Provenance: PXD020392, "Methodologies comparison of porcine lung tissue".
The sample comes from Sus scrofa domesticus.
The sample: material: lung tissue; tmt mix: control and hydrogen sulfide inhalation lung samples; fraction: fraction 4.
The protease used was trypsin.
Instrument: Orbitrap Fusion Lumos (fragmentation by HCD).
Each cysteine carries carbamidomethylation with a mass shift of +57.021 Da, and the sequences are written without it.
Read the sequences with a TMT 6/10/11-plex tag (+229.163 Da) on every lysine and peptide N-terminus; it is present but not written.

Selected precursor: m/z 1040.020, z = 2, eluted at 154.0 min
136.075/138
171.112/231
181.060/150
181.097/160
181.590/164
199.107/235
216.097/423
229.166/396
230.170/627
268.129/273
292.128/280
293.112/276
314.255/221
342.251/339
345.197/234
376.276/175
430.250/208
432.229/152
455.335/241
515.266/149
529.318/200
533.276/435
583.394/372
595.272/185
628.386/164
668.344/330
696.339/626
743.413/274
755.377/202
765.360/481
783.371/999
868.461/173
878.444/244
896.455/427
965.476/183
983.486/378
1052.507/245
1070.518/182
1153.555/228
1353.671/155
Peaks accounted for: y5 (595.272), b1 (345.197), b2 (432.229), b3 (533.276), b4 (696.339), b5 (783.371), b6 (896.455), b7 (983.486), b8 (1070.518), y2-H2O (292.128), y2-NH3 (293.112), b3-H2O (515.266), b5-H2O (765.360), b6-H2O (878.444), b7-H2O (965.476), b8-H2O (1052.507), b9-H2O (1153.555), b11-H2O (1353.671), a4 (668.344), a5 (755.377), a6 (868.461), PT-CO internal (171.112), PT-H2O internal (181.097), PT internal (199.107), SQ internal (216.097), imm. Y (136.075), tag ion (230.170)
Peptide matches:
  DSTYSLSSTLSLPTSQY | 0.99
Modified residues: only the fixed ones; Formula: C88[13C]4H144N19[15N]O34; Calculated monoisotopic mass: 2078.0258 Da; Matched intensity: 73%; Cleavages seen: 9 of 16; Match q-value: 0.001; Measured neutral mass: 2078.025 Da; Termini: one end was not made by the enzyme